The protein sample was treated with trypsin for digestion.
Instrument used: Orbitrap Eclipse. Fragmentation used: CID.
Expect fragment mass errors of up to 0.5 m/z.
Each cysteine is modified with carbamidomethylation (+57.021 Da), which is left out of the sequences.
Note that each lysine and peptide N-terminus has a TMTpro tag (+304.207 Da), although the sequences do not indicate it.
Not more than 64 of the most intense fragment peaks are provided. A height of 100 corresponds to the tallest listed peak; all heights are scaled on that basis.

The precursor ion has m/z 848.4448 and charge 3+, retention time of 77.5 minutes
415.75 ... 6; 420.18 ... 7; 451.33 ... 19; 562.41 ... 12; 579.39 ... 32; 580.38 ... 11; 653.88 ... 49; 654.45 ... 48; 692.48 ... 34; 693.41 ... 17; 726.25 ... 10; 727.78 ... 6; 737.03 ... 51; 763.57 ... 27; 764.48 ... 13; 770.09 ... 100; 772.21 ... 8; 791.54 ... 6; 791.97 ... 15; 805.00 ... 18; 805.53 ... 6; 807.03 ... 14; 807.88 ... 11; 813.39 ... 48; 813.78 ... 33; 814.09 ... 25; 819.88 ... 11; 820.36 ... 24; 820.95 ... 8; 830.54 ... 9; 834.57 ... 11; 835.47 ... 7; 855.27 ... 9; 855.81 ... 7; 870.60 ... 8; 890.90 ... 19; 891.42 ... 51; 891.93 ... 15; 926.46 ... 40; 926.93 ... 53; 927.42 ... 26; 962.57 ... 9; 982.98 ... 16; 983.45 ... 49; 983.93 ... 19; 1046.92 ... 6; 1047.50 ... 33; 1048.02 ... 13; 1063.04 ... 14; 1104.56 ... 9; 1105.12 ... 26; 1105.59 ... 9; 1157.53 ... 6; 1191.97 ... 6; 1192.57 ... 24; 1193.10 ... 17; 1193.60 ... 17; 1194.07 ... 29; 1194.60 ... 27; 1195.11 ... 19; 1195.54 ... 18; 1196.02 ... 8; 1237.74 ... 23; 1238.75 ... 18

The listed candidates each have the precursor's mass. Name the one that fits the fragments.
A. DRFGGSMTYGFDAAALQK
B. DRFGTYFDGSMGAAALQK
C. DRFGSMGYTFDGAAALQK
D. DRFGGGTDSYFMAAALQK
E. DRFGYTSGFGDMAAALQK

Select B (DRFGTYFDGSMGAAALQK).

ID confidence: secure, 99%
Fragment matches: [(926.93, "b15++"), (653.88, "b8++"), (983.45, "b16++"), (692.48, "y3+"), (1047.50, "b17++"), (579.39, "y2+"), (763.57, "y4+"), (820.36, "b12++"), (1237.74, "y10+"), (890.90, "b14++"), (451.33, "y1+"), (1238.75, "y10+ isotope"), (693.41, "y3+ isotope"), (1063.04, "y17++"), (764.48, "y4+ isotope"), (562.41, "y2-NH3+"), (834.57, "y5+"), (580.38, "y2+ isotope"), (726.25, "b10++"), (962.57, "y7+"), (835.47, "y5+ isotope"), (855.81, "b13++"), (420.18, "b1+"), (791.54, "b11++")]